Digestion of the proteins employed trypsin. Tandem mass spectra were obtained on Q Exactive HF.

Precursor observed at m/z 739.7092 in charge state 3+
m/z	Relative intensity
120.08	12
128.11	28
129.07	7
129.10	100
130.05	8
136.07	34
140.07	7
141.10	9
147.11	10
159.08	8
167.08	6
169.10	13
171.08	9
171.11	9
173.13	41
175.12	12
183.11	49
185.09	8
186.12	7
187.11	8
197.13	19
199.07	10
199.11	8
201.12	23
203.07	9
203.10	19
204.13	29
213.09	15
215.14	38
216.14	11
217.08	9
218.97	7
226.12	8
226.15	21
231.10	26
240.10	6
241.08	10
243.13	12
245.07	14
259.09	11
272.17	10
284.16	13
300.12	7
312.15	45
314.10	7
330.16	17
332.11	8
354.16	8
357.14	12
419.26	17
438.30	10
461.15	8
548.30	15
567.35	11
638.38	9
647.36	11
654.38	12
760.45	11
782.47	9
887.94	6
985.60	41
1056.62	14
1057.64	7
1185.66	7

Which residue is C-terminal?
K, lysine.

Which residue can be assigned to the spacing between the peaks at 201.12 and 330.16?
Spacing 129.04 -> glutamate (E), residue mass 129.04.

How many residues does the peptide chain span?
The peptide is 20 residues long.

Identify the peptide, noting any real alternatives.
VTEIESDEEEAPKLVESKGK (99%)

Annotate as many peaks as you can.
129.10 y1-H2O, 147.11 y1, 173.13 a2, 183.11 b2-H2O, 186.12 y2-H2O, 187.11 y2-NH3, 201.12 b2, 204.13 y2, 312.15 b3-H2O, 314.10 int(ESD-H2O), 330.16 b3, 332.11 int(ESD), 419.26 y4, 438.30 int(PKLV), 461.15 int(ESDE), 548.30 y5, 567.35 int(PKLVE), 647.36 y6, 654.38 int(PKLVES), 760.45 y7, 887.94 y16^2, 985.60 y9, 1056.62 y10, 1185.66 y11

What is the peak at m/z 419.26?
For m/z 419.26, the assignment is y4: the last 4 residues (SKGK), charge 1+.

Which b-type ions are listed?
b2 and b3.